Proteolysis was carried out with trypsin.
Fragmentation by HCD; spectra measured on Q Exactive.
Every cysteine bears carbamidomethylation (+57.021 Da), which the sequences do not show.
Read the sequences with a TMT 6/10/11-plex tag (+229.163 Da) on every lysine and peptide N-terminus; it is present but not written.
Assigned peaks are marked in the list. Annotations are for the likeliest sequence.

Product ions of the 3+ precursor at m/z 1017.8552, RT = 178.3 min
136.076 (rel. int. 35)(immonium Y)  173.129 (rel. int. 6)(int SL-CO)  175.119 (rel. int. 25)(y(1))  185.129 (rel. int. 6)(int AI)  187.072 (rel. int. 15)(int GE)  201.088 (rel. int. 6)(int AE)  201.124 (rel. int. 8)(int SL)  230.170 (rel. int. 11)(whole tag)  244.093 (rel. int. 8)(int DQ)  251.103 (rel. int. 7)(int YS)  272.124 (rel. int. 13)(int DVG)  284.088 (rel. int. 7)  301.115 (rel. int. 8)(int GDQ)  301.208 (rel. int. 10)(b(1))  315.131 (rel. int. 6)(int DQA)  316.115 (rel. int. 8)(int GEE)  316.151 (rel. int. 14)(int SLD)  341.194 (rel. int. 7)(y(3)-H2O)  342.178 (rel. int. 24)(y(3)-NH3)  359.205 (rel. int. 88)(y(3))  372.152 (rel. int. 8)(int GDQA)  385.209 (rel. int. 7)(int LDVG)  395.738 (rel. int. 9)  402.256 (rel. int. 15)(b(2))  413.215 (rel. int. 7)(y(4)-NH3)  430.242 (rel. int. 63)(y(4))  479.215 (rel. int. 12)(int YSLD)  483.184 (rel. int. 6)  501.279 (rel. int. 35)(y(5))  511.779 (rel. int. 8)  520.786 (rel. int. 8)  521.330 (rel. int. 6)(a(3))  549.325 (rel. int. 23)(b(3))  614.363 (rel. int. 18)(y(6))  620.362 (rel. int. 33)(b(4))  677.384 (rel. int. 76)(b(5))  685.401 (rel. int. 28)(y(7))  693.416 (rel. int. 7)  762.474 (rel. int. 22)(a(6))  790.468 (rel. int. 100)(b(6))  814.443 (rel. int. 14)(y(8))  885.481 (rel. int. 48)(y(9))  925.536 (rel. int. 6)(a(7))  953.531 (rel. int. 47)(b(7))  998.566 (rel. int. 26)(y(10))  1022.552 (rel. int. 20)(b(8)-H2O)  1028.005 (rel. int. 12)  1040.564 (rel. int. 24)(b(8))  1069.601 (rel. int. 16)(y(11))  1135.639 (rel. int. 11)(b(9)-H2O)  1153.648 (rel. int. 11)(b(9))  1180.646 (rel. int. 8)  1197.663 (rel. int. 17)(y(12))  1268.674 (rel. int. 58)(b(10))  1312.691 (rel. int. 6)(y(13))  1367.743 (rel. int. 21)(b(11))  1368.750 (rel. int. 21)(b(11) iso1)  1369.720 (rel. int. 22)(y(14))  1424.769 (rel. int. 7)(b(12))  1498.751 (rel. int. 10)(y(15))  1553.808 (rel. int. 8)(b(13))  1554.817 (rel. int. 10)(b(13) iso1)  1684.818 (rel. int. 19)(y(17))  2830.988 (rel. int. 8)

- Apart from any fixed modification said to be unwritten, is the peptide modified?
  No.

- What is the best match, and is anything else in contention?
  ATFAGLYSLDVGEEGDQAIAEALAAPSR (0.99)

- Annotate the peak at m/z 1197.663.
  What appears at m/z 1197.663 is y(12), namely the last 12 residues (QAIAEALAAPSR), charge 1+.

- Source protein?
  Glutathione synthetase (GSS, P48637), residues 333 to 360.

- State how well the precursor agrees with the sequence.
  The theoretical m/z is 1017.8539, which gives an error of +1.3 ppm.